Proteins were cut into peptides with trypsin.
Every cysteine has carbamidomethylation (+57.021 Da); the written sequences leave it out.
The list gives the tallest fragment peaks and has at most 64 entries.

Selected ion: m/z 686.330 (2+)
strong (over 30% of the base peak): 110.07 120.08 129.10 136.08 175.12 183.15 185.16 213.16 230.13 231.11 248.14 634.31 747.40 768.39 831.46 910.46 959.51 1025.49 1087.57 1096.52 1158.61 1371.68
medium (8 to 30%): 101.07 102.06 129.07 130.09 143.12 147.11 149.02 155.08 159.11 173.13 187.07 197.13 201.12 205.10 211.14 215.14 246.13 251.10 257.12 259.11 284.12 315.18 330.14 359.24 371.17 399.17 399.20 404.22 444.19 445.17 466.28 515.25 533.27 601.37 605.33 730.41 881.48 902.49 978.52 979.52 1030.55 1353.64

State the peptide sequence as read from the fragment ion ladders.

Precursor neutral mass is 1370.645 Da (m/z 686.330, charge state 2+).

Take water plus a proton (19.018) as the start and read the y series from the C-terminus:
y1 175.12: +156.10 = R
y3 404.22: +229.10 = possibly Q + T (order not shown)
y4 533.27: +129.05 = E
y5 634.31: +101.04 = T
y6 747.40: +113.09 = L/I
y7 910.46: +163.06 = Y
y8 1025.49: +115.03 = D
y9 1096.52: +71.03 = A
Intact peptide (MH+) less the final y ion: 275.13 = possibly F + Q, or K + M(+15.99) (order not shown)

These singly charged ions give only part of the sequence: <gap 275.13>ADYLTE<gap 229.10>R. Each L may be isoleucine.

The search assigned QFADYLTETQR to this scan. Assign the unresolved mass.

QF accounts for the 275.13 gap (calc. 275.127).
TQ accounts for the 229.10 gap (calc. 229.106).
Whole peptide: calculated 1370.647 Da, measured 1370.645.

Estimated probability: 0.99
Labelled peaks:
- 101.07: a1
- 102.06: imm. E
- 120.08: imm. F
- 136.08: imm. Y
- 175.12: y1
- 248.14: a2
- 259.11: b2-NH3
- 330.14: b3-NH3
- 404.22: y3
- 444.19: b4-H2O
- 445.17: b4-NH3
- 515.25: y4-H2O
- 533.27: y4
- 634.31: y5
- 747.40: y6
- 910.46: y7
- 1025.49: y8
- 1096.52: y9
Further peaks fit a co-eluting peptide: LVAGAGATEIELAR (2+), giving b2 213.16, y3 359.24, y5 601.37, y6 730.41, y7 831.46, y8 902.49, y9 959.51, y10 1030.55, y11 1087.57, y12 1158.61